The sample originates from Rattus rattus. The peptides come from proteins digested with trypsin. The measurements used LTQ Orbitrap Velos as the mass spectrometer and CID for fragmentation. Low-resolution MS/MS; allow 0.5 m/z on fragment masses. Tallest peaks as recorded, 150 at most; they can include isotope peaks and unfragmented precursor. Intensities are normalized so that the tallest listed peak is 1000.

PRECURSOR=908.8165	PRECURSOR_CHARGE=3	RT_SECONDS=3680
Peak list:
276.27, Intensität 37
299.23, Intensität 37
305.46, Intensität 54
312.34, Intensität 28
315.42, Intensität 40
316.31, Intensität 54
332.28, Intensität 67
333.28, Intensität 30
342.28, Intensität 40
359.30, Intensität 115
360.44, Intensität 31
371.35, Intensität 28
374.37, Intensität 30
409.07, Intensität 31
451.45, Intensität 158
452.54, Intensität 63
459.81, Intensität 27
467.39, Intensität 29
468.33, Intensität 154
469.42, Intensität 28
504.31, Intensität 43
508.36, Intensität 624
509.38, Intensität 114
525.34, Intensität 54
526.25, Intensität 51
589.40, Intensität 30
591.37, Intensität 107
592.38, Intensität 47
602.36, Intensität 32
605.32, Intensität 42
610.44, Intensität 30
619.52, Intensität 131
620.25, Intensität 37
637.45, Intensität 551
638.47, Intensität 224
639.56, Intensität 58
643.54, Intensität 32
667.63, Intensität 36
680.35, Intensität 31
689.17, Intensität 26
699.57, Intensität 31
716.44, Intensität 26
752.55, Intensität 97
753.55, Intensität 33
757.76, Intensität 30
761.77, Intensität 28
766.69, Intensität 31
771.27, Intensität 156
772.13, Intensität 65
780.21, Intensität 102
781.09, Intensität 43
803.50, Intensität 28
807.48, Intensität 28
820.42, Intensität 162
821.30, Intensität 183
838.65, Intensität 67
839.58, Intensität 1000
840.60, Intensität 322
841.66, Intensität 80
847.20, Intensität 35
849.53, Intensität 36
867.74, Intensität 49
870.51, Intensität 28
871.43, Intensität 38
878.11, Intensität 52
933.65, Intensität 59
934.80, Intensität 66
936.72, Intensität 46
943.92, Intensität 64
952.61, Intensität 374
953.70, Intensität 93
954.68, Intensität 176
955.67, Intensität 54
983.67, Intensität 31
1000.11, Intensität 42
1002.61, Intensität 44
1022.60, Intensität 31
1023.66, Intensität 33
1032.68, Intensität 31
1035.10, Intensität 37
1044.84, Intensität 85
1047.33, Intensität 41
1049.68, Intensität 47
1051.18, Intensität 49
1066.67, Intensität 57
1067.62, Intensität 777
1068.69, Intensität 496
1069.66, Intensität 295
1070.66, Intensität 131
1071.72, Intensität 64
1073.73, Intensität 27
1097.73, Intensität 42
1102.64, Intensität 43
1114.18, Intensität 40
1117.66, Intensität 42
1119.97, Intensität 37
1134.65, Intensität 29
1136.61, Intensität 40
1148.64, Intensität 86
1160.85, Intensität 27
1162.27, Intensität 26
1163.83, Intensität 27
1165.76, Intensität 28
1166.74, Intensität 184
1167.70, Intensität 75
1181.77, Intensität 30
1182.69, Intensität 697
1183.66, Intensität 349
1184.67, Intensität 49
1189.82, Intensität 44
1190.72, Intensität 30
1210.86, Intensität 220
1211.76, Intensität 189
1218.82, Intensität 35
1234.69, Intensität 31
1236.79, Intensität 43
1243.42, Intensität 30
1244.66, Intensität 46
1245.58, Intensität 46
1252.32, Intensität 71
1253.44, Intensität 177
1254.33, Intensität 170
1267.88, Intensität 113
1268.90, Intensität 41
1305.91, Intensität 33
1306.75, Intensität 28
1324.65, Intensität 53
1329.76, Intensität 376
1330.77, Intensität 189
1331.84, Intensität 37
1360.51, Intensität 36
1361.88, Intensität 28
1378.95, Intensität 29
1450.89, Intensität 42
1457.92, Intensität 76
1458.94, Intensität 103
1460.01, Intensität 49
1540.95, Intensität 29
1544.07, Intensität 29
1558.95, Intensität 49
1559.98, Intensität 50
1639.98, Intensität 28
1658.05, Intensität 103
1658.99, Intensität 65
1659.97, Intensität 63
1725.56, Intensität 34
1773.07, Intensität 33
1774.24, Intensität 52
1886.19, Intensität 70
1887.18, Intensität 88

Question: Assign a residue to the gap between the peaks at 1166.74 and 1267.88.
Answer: Gap of 101.14 observed, consistent with residue mass 101.05 for threonine (T).

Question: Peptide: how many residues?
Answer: The peptide has 18 residues.

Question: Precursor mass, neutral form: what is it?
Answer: In daltons, 2723.428, from (m/z − 1.00728) × 3.

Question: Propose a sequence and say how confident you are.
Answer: (+304.21)-YGINTTDIFQTVDLW(+15.99)EGK(+304.21)
Conf.: 90%

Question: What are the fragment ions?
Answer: y1 (451.45), y1 iso1 (452.54), b1 (468.33), b1 iso1 (469.42), y2 (508.36), y2 iso1 (509.38), b2 (525.34), a3 (610.44), y3-H2O (619.52), y3 (637.45), b4 (752.55), b4 iso1 (753.55), b11^2 (780.21), y4 (839.58), y4 iso1 (840.60), y5 (952.61), y5 iso1 (953.70), b6 (954.68), b6 iso1 (955.67), b15^2 (1044.84), y6 (1067.62), y6 iso1 (1068.69), y7-H2O (1148.64), y7 (1166.74), y7 iso1 (1167.70), b8 (1182.69), b8 iso1 (1183.66), y8 (1267.88), y8 iso1 (1268.90), b9 (1329.76), b9 iso1 (1330.77), b10 (1457.92), b11 (1558.95), b11 iso1 (1559.98), b12 (1658.05), b12 iso1 (1658.99), b13 (1773.07), b14 (1886.19), b14 iso1 (1887.18)

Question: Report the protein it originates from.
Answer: Transgelin-2 (Tagln2, Q5XFX0, Rattus norvegicus), residues 103 to 120.

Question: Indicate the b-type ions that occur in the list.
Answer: b1, b2, b4, b6, b8, b9, b10, b11, b12, b13, b14 and b15.

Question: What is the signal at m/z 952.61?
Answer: The peak at m/z 952.61 is assigned to y5, which represents the last 5 residues (LWEGK), charge 1+.

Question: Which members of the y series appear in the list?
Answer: y1, y2, y3, y4, y5, y6, y7 and y8.